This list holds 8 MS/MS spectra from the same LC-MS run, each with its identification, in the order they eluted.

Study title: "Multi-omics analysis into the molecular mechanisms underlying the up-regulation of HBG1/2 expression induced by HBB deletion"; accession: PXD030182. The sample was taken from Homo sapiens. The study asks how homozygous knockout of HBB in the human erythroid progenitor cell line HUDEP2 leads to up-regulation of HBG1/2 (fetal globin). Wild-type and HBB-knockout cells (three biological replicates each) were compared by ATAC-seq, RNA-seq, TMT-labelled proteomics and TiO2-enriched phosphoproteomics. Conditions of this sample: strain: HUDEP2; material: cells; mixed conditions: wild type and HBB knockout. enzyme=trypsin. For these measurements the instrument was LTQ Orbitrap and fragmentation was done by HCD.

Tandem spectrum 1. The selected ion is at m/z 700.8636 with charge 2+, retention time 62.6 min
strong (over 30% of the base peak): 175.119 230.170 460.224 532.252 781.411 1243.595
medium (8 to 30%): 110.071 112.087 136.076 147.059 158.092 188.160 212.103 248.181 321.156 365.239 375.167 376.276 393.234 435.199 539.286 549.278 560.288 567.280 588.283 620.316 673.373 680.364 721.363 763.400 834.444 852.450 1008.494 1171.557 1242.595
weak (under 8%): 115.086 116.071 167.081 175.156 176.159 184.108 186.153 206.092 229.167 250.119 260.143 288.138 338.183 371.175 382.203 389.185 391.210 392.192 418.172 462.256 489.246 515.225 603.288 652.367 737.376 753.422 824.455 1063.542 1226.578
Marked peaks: 175.119 = y1 +R; 338.183 = y2 +Y; 549.278 = y4 +PN; 620.316 = y5 +A; 721.363 = y6 +T; 834.444 = y7 +L; 1008.494 = y8 +C[+71.0371]; 393.234 = b1 +[+229.1629]-Y; 567.280 = b2 +C[+71.0371]; 680.364 = b3 +L; 781.411 = b4 +T; 852.450 = b5 +A; 1063.542 = b7 +PN; 158.092 = y1-NH3; 321.156 = y2-NH3; 435.199 = y3-NH3; 532.252 = y4-NH3; 603.288 = y5-NH3; 763.400 = b4-H2O; 365.239 = a1; 539.286 = a2; 652.367 = a3; 824.455 = a5; 184.108 = PN-CO internal; 212.103 = PN internal; 260.143 = C[+71.0371]L-CO internal; 288.138 = C[+71.0371]L internal; 371.175 = C[+71.0371]LT-H2O internal; 375.167 = PNY internal; 389.185 = C[+71.0371]LT internal; 460.224 = C[+71.0371]LTA internal; 112.087 = imm. R-NH3; 136.076 = imm. Y; 230.170 = whole tag
Top candidate: [+229.1629]-YC[+71.0371]LTAPNYR - 90%
Observed mass: 1399.713 Da

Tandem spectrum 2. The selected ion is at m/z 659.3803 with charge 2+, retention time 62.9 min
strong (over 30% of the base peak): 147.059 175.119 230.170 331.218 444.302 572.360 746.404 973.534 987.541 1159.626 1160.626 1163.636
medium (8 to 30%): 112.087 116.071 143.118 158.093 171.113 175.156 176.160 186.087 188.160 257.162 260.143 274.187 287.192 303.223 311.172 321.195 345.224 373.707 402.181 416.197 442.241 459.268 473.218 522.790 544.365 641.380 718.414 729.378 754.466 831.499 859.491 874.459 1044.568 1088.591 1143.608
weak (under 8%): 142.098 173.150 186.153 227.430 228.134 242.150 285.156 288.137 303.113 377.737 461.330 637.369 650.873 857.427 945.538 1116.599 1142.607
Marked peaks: 175.119 = y1 +R; 274.187 = y2 +V; 345.224 = y3 +A; 459.268 = y4 +N; 874.459 = y7 +QC[+71.0371]L; 987.541 = y8 +L; 331.218 = b1 +[+229.1629]-T; 444.302 = b2 +L; 572.360 = b3 +Q; 746.404 = b4 +C[+71.0371]; 859.491 = b5 +L; 973.534 = b6 +N; 1044.568 = b7 +A; 158.093 = y1-NH3; 257.162 = y2-NH3; 442.241 = y4-NH3; 857.427 = y7-NH3; 729.378 = b4-NH3; 303.223 = a1; 544.365 = a3; 718.414 = a4; 831.499 = a5; 945.538 = a6; 143.118 = AV-CO internal; 171.113 = AV internal; 186.087 = NA internal; 228.134 = LN internal; 242.150 = LQ internal; 260.143 = C[+71.0371]L-CO internal; 285.156 = NAV internal; 288.137 = C[+71.0371]L internal; 303.113 = QC[+71.0371] internal; 402.181 = C[+71.0371]LN internal; 416.197 = LQC[+71.0371] internal; 473.218 = C[+71.0371]LNA internal; 112.087 = imm. R-NH3; 230.170 = whole tag
Top candidate: [+229.1629]-TLQC[+71.0371]LNAVR - 90%
Species: Homo sapiens; Observed mass: 1316.746 Da

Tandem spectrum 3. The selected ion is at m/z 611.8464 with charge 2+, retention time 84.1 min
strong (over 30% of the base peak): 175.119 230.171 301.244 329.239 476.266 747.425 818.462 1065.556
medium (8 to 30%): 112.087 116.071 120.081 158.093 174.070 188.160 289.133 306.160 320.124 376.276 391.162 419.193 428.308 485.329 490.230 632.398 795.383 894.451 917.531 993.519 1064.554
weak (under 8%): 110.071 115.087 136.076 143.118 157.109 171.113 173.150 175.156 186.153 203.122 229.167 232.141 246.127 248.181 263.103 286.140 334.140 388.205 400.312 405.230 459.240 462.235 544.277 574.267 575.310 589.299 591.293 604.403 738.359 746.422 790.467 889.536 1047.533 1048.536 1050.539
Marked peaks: 175.119 = y1 +R; 306.160 = y2 +M; 405.230 = y3 +V; 476.266 = y4 +A; 591.293 = y5 +D; 738.359 = y6 +F; 795.383 = y7 +G; 894.451 = y8 +V; 329.239 = b1 +(tmt)-V; 428.308 = b2 +V; 485.329 = b3 +G; 632.398 = b4 +F; 747.425 = b5 +D; 818.462 = b6 +A; 917.531 = b7 +V; 157.109 = y1-H2O; 158.093 = y1-NH3; 289.133 = y2-NH3; 388.205 = y3-NH3; 459.240 = y4-NH3; 574.267 = y5-NH3; 301.244 = a1; 400.312 = a2; 604.403 = a4; 790.467 = a6; 889.536 = a7; 143.118 = AV-CO internal; 171.113 = AV internal; 263.103 = FD internal; 286.140 = DAV internal; 320.124 = GFD internal; 334.140 = FDA internal; 391.162 = GFDA internal; 419.193 = VGFD internal; 112.087 = imm. R-NH3; 120.081 = imm. F; 230.171 = whole tag
Top candidate: (tmt)-VVGFDAVMR - 99%
PTMs: a TMT 6/10/11-plex tag on the N-terminus; Elemental formula: C52[13C]4H92N13[15N]O14S; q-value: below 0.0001; Species: Homo sapiens; Observed mass: 1221.678 Da; Residues whose order the peaks leave open: none

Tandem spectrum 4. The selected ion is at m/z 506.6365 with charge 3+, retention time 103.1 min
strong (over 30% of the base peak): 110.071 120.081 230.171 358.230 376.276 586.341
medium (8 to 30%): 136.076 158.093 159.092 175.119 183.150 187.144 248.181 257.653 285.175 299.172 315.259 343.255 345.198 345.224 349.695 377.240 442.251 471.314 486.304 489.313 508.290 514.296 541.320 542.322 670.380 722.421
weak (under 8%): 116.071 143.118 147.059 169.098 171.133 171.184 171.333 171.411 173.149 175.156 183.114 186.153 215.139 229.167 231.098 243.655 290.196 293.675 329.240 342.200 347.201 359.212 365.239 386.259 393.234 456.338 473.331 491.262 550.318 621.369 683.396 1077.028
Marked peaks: 175.119 = y1 +R; 345.224 = y3 +GI; 508.290 = y4 +Y; 621.369 = y5 +I; 722.421 = y6 +T; 358.230 = b1 +(tmt)-Q; 471.314 = b2 +L; 586.341 = b3 +D; 683.396 = b4 +P; 158.093 = y1-NH3; 491.262 = y4-NH3; 136.076 = imm. Y; 230.171 = whole tag
Top candidate: (tmt)-QLDPLTIYGIR - 99%
PTMs: a TMT 6/10/11-plex tag on the N-terminus; Elemental formula: C67[13C]4H117N16[15N]O19; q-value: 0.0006; Species: Homo sapiens; Observed mass: 1516.888 Da; Residues whose order the peaks leave open: G9-I10

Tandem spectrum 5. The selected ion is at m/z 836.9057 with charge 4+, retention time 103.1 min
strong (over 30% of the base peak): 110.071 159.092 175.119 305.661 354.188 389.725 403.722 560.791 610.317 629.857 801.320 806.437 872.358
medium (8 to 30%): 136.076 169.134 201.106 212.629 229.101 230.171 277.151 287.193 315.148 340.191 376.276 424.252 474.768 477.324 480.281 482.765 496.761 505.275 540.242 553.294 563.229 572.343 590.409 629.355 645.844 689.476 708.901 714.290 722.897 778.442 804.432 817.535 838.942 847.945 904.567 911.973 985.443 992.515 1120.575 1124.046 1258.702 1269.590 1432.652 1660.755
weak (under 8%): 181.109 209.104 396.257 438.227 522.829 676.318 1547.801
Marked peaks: 175.119 = y1 +R; 540.242 = y4 +SYD; 714.290 = y5 +C[+71.0371]; 801.320 = y6 +S; 872.358 = y7 +A; 985.443 = y8 +L; 1269.590 = y11 +GNI; 1432.652 = y12 +Y; 1660.755 = y14 +PM; 287.193 = b1 +[+229.1629]-G; 424.252 = b2 +H; 212.629 = b2 2+; 553.294 = b3 +E; 277.151 = b3 2+; 610.317 = b4 +G; 305.661 = b4 2+; 354.188 = b5 2+ +P; 806.437 = b6 +V; 403.722 = b6 2+; 992.515 = b7 +W; 496.761 = b7 2+; 1120.575 = b8 +Q; 560.791 = b8 2+; 645.844 = b10 2+ +VA; 1547.801 = b12 +WA; 1124.046 = b18 2+; 396.257 = a2; 778.442 = a6; 181.109 = AH-CO internal; 201.106 = PM-CO internal; 209.104 = AH internal; 229.101 = PM internal; 315.148 = WQ internal; 563.229 = PMYGN internal; 676.318 = PMYGNI internal; 110.071 = imm. H; 136.076 = imm. Y; 159.092 = imm. W; 230.171 = whole tag
Top candidate: [+229.1629]-GHEGPVWQVAWAHPMYGNILASC[+71.0371]SYDR - 90%
Species: Homo sapiens; Observed mass: 3343.594 Da
Probably co-isolated: (tmt)-K(tmt)EENLADWYSQVITK(tmt), charge 3, m/z 837.81; its peaks: 376.276 = y1; 477.324 = y2; 590.409 = y3; 689.476 = y4; 817.535 = y5; 904.567 = y6; 1258.702 = b7

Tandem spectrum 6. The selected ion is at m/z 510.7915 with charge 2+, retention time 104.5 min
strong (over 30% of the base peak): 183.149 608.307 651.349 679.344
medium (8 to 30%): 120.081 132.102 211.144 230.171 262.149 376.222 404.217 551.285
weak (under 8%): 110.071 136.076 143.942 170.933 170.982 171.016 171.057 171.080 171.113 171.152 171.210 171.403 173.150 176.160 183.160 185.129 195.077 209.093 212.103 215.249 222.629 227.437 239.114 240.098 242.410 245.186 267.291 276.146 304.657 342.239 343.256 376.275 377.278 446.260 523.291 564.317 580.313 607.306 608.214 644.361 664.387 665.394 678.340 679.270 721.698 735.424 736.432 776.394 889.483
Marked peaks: 132.102 = y1 +I; 245.186 = y2 +L; 342.239 = y3 +P; 404.217 = b1 +[+229.1629]-C[+71.0371]; 551.285 = b2 +F; 608.307 = b3 +G; 679.344 = b4 +A; 776.394 = b5 +P; 889.483 = b6 +L; 376.222 = a1; 523.291 = a2; 580.313 = a3; 651.349 = a4; 183.149 = PL-CO internal; 211.144 = PL internal; 120.081 = imm. F; 230.171 = whole tag
Top candidate: [+229.1629]-C[+71.0371]FGAPLI - 90%
Species: Homo sapiens; Observed mass: 1019.568 Da

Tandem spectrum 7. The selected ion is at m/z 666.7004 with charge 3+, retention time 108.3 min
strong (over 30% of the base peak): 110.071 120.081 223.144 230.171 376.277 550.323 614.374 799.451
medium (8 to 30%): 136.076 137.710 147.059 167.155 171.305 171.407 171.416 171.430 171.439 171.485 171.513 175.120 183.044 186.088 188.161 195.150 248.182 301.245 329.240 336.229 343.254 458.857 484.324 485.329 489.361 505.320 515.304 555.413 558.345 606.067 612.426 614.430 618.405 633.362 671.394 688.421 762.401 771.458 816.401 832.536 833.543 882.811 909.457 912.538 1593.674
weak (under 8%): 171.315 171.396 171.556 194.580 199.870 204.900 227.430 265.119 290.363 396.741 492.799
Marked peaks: 376.277 = y1 +K[+229.1629]; 550.323 = y2 +C[+71.0371]; 329.240 = b1 +[+229.1629]-V; 515.304 = b3 +EG; 614.374 = b4 +V; 671.394 = b5 +G; 799.451 = b6 +Q; 912.538 = b7 +L; 633.362 = y3-CH4SO; 762.401 = y11-NH3 2+; 301.245 = a1; 771.458 = a6; 120.081 = imm. F; 230.171 = whole tag
Top candidate: [+229.1629]-VEGVGQLLFEM[+15.9949]C[+71.0371]K[+229.1629] - 90%
Species: Homo sapiens; Observed mass: 1997.079 Da

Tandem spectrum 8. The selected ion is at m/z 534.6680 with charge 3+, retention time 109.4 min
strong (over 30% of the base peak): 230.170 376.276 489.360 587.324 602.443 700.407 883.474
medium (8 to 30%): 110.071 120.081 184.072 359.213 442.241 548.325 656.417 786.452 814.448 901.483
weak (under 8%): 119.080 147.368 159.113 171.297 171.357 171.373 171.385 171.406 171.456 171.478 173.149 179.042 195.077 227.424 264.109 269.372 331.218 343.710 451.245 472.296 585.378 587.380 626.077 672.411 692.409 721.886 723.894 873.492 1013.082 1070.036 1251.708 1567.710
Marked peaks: 376.276 = y1 +K(tmt); 489.360 = y2 +L; 602.443 = y3 +L; 359.213 = b1 +(tmt)-E; 472.296 = b2 +L; 587.324 = b3 +D; 700.407 = b4 +L; 814.448 = b5 +N; 901.483 = b6 +S; 883.474 = b6-H2O; 331.218 = a1; 672.411 = a4; 786.452 = a5; 873.492 = a6; 230.170 = whole tag
Top candidate: (tmt)-ELDLNSVLLK(tmt) - 99%
PTMs: a TMT 6/10/11-plex tag on the N-terminus and a TMT 6/10/11-plex tag on K10; Elemental formula: C67[13C]8H130N14[15N]2O21; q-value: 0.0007; Species: Homo sapiens; Observed mass: 1600.982 Da; Residues whose order the peaks leave open: none